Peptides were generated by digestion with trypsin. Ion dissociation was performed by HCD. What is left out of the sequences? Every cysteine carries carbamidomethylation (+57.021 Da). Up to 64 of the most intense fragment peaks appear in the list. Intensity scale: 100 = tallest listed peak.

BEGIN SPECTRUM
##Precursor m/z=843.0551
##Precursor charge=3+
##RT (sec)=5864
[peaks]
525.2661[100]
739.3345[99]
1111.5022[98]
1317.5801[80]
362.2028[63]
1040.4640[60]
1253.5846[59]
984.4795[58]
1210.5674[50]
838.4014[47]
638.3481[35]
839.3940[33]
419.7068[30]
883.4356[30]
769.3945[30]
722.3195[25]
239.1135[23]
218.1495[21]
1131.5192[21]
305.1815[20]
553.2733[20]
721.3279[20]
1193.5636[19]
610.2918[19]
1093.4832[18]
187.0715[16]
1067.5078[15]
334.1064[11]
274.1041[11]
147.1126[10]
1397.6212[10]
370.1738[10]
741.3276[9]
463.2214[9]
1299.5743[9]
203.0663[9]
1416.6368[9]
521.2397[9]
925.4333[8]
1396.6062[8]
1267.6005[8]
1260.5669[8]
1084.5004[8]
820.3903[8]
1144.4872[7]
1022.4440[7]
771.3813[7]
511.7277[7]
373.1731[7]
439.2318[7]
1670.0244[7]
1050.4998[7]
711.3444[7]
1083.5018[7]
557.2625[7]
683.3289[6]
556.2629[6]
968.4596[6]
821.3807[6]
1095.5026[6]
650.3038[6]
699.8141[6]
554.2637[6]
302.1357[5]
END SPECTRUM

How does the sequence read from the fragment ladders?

The 3+ precursor at m/z 843.0551 corresponds to a neutral mass of 2526.143 Da.

y ladder from the C-terminus, baseline water + proton = 19.018:
y1 147.1126: +128.0948 = K
y2 218.1495: +71.0369 = A
y3 305.1815: +87.0320 = S
y4 362.2028: +57.0213 = G
y5 525.2661: +163.0633 = Y
y6 638.3481: +113.0820 = L/I
y7 769.3945: +131.0464 = M
y8 883.4356: +114.0411 = N
y9 984.4795: +101.0439 = T
y10 1131.5192: +147.0397 = M(+15.99)
y11 1260.5669: +129.0477 = E
y12 1317.5801: +57.0132 = G
y13 1416.6368: +99.0567 = V
From the last y ion to the whole peptide (MH+): 1110.51 = a gap, not read here

Stepping through the b ions from the N-terminus, beginning from a proton (1.007):
b2 239.1135: +238.1062 = a gap that may be H + T (this step gives no order)
b4 439.2318: +200.1183 = a gap that may be L/I + S, or T + V (this step gives no order)
b5 553.2733: +114.0415 = N
b6 610.2918: +57.0185 = G
b7 739.3345: +129.0427 = E
b8 838.4014: +99.0669 = V
b9 925.4333: +87.0319 = S
b10 1040.4640: +115.0307 = D
b11 1111.5022: +71.0382 = A
b12 1210.5674: +99.0652 = V
b13 1267.6005: +57.0331 = G

Together the steps give [gap 238.1062][gap 200.1183]NGEVSDAVGEM(ox)TNMLYGSAK, with each open stretch written as its mass. Each L may be isoleucine.

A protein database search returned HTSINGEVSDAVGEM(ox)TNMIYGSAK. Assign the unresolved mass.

Gap 238.1062 -> HT (238.107)
Gap 200.1183 -> SI (200.116)
The peptide's calculated mass is 2526.137 Da.

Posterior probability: 0.99
Interpreted peaks:
- 147.11: y1
- 187.07: int(GE)
- 203.07: int(SD)
- 218.15: y2
- 239.11: b2
- 274.10: int(SDA)
- 302.14: int(VSD)
- 305.18: y3
- 334.11: int(GEM(ox))
- 362.20: y4
- 370.17: b7(2+)
- 373.17: int(GEVS)
- 419.71: b8(2+)
- 439.23: b4
- 463.22: b9(2+)
- 511.73: b10-H2O(2+)
- 525.27: y5
- 553.27: b5
- 556.26: b11(2+)
- 557.26: y10-H2O(2+)
- 610.29: b6
- 638.35: y6
- 699.81: y13-H2O(2+)
- 711.34: a7
- 721.33: b7-H2O
- 722.32: b7-NH3
- 739.33: b7
- 769.39: y7
- 820.39: b8-H2O
- 821.38: b8-NH3
- 838.40: b8
- 883.44: y8
- 925.43: b9
- 984.48: y9
- 1022.44: b10-H2O
- 1040.46: b10
- 1083.50: a11
- 1084.50: a11+i
- 1093.48: b11-H2O
- 1111.50: b11
- 1131.52: y10
- 1210.57: b12
- 1253.58: y12-CH4SO
- 1260.57: y11
- 1267.60: b13
- 1299.57: y12-H2O
- 1317.58: y12
- 1416.64: y13